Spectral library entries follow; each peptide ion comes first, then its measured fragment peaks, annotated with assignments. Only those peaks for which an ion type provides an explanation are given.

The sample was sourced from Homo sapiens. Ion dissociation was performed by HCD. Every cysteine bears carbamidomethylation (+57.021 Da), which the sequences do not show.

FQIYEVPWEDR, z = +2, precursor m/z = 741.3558
101.071 76 <Imm-Q>
102.056 80 <Imm-E>
120.081 999 <Imm-F>
136.076 250 <Imm-Y>
159.092 113 <Imm-W>
175.119 262 <y1>
259.108 195 <b2-NH3>
276.135 1000 <b2>
290.146 72 <y2>
389.218 142 <b3>
685.294 69 <y5-NH3>
702.322 561 <y5>
801.391 251 <y6>
930.433 238 <y7>
1093.496 608 <y8>
1206.582 533 <y9>
Certainty: confident, 99%

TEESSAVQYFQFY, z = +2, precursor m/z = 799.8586
120.081 1000 <Imm-F>
136.076 260 <Imm-Y>
182.082 351 <y1>
203.103 93 <a2>
231.096 244 <b2>
276.135 446 <FQ internal>
311.140 113 <y2-H2O>
329.150 615 <y2>
360.141 180 <b3>
423.203 98 <FQF internal>
439.198 461 <y3-H2O>
447.170 45 <b4>
457.210 173 <y3>
567.258 100 <QYFQ internal>
586.267 141 <y4-H2O>
587.233 194 <b6-H2O>
604.279 96 <y4>
605.249 109 <b6>
686.307 118 <b7-H2O>
704.311 130 <b7>
767.342 89 <y5>
832.369 97 <b8>
895.403 41 <y6>
977.426 79 <b9-H2O>
1253.533 40 <b11-NH3>
1270.567 47 <b11>
Certainty: confident, 99%

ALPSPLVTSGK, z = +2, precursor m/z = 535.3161
129.102 53 <y1-H2O>
147.113 38 <y1>
157.097 309 <PS-CO internal>
157.133 517 <a2>
183.149 44 <LP-CO internal>
185.092 521 <PS internal>
185.128 153 <b2>
211.144 47 <LP internal>
291.165 50 <y3>
310.212 46 <PLV internal>
351.213 587 <y7++>
392.213 141 <y4>
394.728 72 <y8++>
395.229 75 <LPSP internal>
434.251 44 <y9-H2O++>
443.255 724 <y9++>
491.282 136 <y5>
494.296 31 <PSPLV internal>
604.364 65 <y6>
701.419 1000 <y7>
788.451 237 <y8>
867.497 34 <y9-H2O>
885.504 570 <y9>
Certainty: confident, 99%

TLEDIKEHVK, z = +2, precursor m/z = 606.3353
129.102 111 <y1-H2O>
130.086 89 <y1-NH3>
147.113 113 <y1>
187.144 1000 <a2>
215.139 288 <b2>
237.134 60 <HV internal>
243.134 27 <LE internal>
245.077 41 <ED internal>
246.181 80 <y2>
267.108 38 <EH internal>
358.161 50 <LED internal>
366.177 37 <EHV internal>
377.234 31 <y6++>
383.240 130 <y3>
459.207 60 <b4>
490.263 48 <y8-H2O++>
494.270 77 <y4-H2O>
499.269 55 <y8++>
512.283 102 <y4>
555.810 46 <y9++>
640.377 104 <y5>
753.461 101 <y6>
868.487 155 <y7>
966.488 33 <b8>
979.520 48 <y8-H2O>
997.530 265 <y8>
Certainty: confident, 99%

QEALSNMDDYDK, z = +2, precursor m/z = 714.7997
101.071 100 <a1>
129.102 314 <y1-H2O>
130.086 243 <y1-NH3>
136.075 405 <Imm-Y>
147.113 436 <y1>
201.123 302 <LS internal>
230.113 339 <a2>
241.082 330 <b2-NH3>
258.108 336 <b2>
262.139 356 <y2>
311.135 123 <b3-H2O>
312.119 153 <b3-NH3>
329.144 272 <b3>
425.204 244 <y3>
540.227 282 <y4>
655.257 254 <y5>
705.792 780 <precursor-H2O++>
786.290 293 <y6>
900.346 140 <y7>
901.353 145 <y7 13C>
987.370 1000 <y8>
1100.447 155 <y9>
1171.491 307 <y10>
Certainty: confident, 99%